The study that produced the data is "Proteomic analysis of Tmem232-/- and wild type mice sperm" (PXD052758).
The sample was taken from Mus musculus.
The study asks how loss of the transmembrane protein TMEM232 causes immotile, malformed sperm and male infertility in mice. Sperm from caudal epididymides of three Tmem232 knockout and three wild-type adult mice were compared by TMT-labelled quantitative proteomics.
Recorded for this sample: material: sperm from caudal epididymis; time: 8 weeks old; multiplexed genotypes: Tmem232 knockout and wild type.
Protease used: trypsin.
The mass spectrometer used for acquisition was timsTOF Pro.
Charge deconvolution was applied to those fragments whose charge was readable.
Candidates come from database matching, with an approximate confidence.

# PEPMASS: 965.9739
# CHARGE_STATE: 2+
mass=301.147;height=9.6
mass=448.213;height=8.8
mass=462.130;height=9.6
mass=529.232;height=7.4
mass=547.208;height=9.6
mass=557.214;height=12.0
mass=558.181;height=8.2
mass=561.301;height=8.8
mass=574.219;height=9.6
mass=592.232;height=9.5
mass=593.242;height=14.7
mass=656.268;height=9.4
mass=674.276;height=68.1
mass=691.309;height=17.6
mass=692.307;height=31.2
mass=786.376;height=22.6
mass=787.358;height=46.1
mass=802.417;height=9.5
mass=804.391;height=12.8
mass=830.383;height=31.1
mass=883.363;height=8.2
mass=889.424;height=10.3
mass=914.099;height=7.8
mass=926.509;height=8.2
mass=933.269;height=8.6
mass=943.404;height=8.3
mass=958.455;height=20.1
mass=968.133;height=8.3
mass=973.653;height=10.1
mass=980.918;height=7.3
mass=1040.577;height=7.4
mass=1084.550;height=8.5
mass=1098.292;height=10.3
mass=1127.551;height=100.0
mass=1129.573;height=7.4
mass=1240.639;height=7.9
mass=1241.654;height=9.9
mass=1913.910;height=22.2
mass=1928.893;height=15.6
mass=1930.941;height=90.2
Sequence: QDFSNVLPTVGC[+57.0215]AFFTK (0.90)
Calculated monoisotopic mass: 1929.9295 Da
Mass error: +1.9 ppm
Share of listed intensity explained: 58%
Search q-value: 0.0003
Protein match: Ras-related protein Rab-17 (Rab17, P35292)
Protein's organism: Mus musculus
Observed mass: 1929.933 Da
Residues whose order the peaks leave open: Q1-N5, P8-V10, G11-K17
Peaks accounted for:
- b5-H2O, 574.22
- b5, 592.23
- b6-NH3, 674.28
- b6, 691.31
- b7-H2O, 786.38
- b7-NH3, 787.36
- b7, 804.39
- y7, 830.38
- b10-NH3, 1084.55
- y10, 1127.55
- y11, 1240.64
- precursor, 1930.94